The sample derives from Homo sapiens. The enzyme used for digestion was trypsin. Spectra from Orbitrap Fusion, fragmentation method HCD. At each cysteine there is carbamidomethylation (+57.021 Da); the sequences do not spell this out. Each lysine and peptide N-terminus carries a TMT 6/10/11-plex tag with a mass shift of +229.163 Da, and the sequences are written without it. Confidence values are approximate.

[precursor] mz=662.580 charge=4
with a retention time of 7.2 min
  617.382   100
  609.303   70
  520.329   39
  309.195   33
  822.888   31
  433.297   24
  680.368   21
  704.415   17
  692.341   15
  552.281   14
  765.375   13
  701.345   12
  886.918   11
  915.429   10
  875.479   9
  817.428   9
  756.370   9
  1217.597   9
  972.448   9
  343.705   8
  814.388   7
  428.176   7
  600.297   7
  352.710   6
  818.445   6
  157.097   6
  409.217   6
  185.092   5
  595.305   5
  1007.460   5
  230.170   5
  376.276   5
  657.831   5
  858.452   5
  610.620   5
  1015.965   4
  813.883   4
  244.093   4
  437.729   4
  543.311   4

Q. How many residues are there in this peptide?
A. Number of residues: 22.

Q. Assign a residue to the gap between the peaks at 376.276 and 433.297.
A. A gap of 57.021 fits glycine (G), residue mass 57.021.

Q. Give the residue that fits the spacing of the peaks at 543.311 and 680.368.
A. The distance between the peaks is 137.057, which fits the residue mass of histidine (H), 137.059.

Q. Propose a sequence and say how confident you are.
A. GGQAHHGTQNPSQDQGNSPSGK, 99%

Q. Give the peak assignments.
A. 376.276 y1 +K | 433.297 y2 +G | 520.329 y3 +S | 617.382 y4 +P | 309.195 y4(2+) | 704.415 y5 +S | 352.710 y5(2+) | 875.479 y7 +GN | 543.311 b4 | 680.368 b5 +H | 817.428 b6 +H | 409.217 b6(2+) | 437.729 b7(2+) +G | 552.281 b9(2+) +TQ | 1217.597 b10 +N | 609.303 b10(2+) | 657.831 b11(2+) +P | 701.345 b12(2+) +S | 765.375 b13(2+) +Q | 822.888 b14(2+) +D | 886.918 b15(2+) +Q | 915.429 b16(2+) +G | 610.620 b16(3+) | 972.448 b17(2+) +N | 1015.965 b18(2+) +S | 343.705 y5-H2O(2+) | 858.452 y7-NH3 | 600.297 b10-H2O(2+) | 692.341 b12-H2O(2+) | 756.370 b13-H2O(2+) | 813.883 b14-H2O(2+) | 1007.460 b18-NH3(2+) | 157.097 int. PS-CO | 185.092 int. PS | 244.093 int. QD | 428.176 int. PSQD | 230.170 intact tag | 814.388 b14-H2O(2+)+i

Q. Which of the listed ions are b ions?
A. b4, b5, b6, b7, b9, b10, b11, b12, b13, b14, b15, b16, b17 and b18.

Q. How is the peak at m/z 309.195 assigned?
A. m/z 309.195 represents y4(2+), namely the last 4 residues (PSGK), charge 2+.

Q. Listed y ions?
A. y1, y2, y3, y4, y5 and y7.